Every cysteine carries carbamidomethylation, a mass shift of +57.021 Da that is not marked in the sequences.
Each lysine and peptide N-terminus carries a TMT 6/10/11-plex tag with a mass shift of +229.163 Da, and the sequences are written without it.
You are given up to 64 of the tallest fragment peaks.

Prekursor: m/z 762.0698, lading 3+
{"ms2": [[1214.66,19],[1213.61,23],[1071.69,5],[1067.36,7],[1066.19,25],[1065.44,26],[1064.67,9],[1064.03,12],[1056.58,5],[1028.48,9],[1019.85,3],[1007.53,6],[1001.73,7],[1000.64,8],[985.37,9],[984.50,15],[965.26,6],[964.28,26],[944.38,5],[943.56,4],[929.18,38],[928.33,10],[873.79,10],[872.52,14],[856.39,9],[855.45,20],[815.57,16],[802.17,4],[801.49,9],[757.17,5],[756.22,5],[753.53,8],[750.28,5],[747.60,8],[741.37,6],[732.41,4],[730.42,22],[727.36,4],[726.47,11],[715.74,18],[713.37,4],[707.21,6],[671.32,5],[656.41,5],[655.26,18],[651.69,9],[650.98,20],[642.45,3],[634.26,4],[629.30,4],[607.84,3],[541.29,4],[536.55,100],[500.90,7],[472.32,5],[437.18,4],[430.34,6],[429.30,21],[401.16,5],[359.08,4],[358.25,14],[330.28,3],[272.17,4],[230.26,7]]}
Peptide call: QAPEAEEGGDAGAAATKPR
How sure: almost certain
Lower-ranked matches: n/a
Formula: C90[13C]8H160N26[15N]2O34
Theoretical neutral mass: 2283.1861 Da
Precursor mass error: +0.7 ppm
Matched intensity: 64%
Backbone bonds with an ion: 14 of 18
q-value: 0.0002
Source protein: PHD-type domain-containing protein (PAPYR_2060, A0ABQ8UQQ7)
Order not fixed by the main ion series: P3-E4, G8-D10, P18-R19
Peak assignments:
y9²⁺ 536.55
y18²⁺ 964.28
b10 1213.61
y4 730.42
b2 429.30
y12²⁺ 650.98
b6 855.45
b10 iso1 1214.66
b4 655.26
y13²⁺ 715.74
y15²⁺ 815.57
b7 984.50
y6 872.52
b1 358.25
b5 726.47
y17²⁺ 928.33
b7 iso1 985.37
y5 801.49
b6 iso1 856.39
y8 1000.64
y8²⁺ 500.90
b2 iso1 430.34
y7²⁺ 472.32
y9 1071.69
b12²⁺ 671.32
b4 iso1 656.41
y7 943.56
y3 629.30
b1 iso1 359.08
b5 iso1 727.36
y2 272.17
a1 330.28

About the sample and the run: The sample is from Paratrimastix pyriformis. Recorded for this sample: material: cells; tmt channels: differential centrifugation subcellular fractions (LOPIT). Proteins were cut into peptides with trypsin. Acquired on Orbitrap Fusion with CID. The fragment scans are low resolution (about ±0.5 m/z).